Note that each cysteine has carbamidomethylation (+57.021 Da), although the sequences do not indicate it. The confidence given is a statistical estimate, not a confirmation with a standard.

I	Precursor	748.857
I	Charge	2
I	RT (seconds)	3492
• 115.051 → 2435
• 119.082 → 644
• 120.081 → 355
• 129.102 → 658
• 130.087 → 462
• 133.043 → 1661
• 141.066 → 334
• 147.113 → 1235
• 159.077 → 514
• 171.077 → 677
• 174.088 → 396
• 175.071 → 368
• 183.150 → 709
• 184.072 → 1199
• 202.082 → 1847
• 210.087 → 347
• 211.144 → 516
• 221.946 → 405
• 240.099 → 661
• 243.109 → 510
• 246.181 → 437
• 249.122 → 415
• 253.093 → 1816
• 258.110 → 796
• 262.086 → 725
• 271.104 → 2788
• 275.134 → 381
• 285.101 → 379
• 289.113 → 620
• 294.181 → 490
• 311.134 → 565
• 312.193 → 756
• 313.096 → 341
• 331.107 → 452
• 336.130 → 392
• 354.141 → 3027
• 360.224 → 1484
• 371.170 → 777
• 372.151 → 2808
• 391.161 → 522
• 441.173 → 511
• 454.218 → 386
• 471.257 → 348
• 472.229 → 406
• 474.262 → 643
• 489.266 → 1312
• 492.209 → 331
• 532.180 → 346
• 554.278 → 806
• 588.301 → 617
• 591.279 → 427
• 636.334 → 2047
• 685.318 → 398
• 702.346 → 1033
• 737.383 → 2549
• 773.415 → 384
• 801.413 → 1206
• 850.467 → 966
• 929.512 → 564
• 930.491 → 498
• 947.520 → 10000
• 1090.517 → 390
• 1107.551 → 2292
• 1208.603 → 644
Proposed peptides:
* (carb)-ASSTCPLTFENVK, 0.99
Modifications: carbamylation on the N-terminus | Theoretical neutral mass: 1495.6977 Da | Intensity explained: 74% | Bond coverage: 12 of 12 | Species: Homo sapiens | Precursor neutral mass: 1495.699 Da | Order taken from the database: none
Interpreted peaks:
115.051	b1
120.081	immonium F
129.102	y1-H2O
130.087	y1-NH3
133.043	immonium C(cam)
147.113	y1
174.088	a2
175.071	int SS
183.150	int PL-CO
184.072	b2-H2O
202.082	b2
211.144	int PL
246.181	y2
249.122	int TF
262.086	int TC
271.104	b3-H2O
289.113	b3
294.181	int PLT-H2O
312.193	int PLT
360.224	y3
372.151	b4-H2O
391.161	int FEN
471.257	y4-H2O
474.262	y8 2+
489.266	y4
492.209	int TFEN
532.180	b5-H2O
554.278	y9 2+
588.301	int PLTFE
636.334	y5
702.346	int PLTFEN
737.383	y6
850.467	y7
929.512	y8-H2O
930.491	y8-NH3
947.520	y8
1090.517	y9-NH3
1107.551	y9
1208.603	y10

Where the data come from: The origin of the sample is Homo sapiens. Sample details: material: liver tissue; method: LC-MS/MS, Q Exactive HF. The proteins had been digested by trypsin. The technique used to fragment the peptides was HCD.